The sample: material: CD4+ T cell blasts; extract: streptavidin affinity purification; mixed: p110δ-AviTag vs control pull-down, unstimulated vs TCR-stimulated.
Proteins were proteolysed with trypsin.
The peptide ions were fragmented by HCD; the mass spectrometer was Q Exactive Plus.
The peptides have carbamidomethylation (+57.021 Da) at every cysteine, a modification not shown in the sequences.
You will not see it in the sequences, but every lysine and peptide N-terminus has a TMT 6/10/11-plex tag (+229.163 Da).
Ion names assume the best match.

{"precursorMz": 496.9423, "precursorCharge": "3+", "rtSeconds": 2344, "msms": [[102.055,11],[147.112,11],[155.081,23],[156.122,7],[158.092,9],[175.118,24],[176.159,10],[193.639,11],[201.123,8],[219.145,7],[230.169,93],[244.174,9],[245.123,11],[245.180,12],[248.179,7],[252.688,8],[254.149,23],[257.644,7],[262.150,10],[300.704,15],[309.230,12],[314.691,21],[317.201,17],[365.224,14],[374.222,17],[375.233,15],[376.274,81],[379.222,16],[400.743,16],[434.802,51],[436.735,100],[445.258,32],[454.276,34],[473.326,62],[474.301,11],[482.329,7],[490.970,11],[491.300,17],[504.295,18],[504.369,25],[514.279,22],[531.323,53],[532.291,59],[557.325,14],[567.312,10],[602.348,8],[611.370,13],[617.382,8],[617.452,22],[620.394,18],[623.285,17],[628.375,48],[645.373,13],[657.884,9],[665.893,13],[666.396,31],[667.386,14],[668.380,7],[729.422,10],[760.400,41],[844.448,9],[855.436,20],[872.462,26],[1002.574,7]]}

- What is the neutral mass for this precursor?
  1487.805 Da = 3 × (m/z − 1.00728).

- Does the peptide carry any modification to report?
  No, none.

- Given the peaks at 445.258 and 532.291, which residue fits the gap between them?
  The separation is 87.033, consistent with serine (S) at residue mass 87.032.

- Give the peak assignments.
  y1-NH3 (158.09), y1 (175.12), intact tag (230.17), y2-NH3 (245.12), internal PGV (254.15), y2 (262.15), y6++ (314.69), b1 (317.20), y3 (375.23), b2 (445.26), y4 (474.30), a3 (504.30), b3-H2O (514.28), y5 (531.32), b3 (532.29), a4 (617.38), y6 (628.38), b4 (645.37), y7 (729.42), b5 (760.40), y8 (844.45)

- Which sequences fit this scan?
  - SQSIDTPGVISR (99%)

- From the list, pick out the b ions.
  b1, b2, b3, b4 and b5.

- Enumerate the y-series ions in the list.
  y1, y2, y3, y4, y5, y6, y7 and y8.

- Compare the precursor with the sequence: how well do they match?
  The error is -6.4 ppm, given a calculated m/z of 496.9455.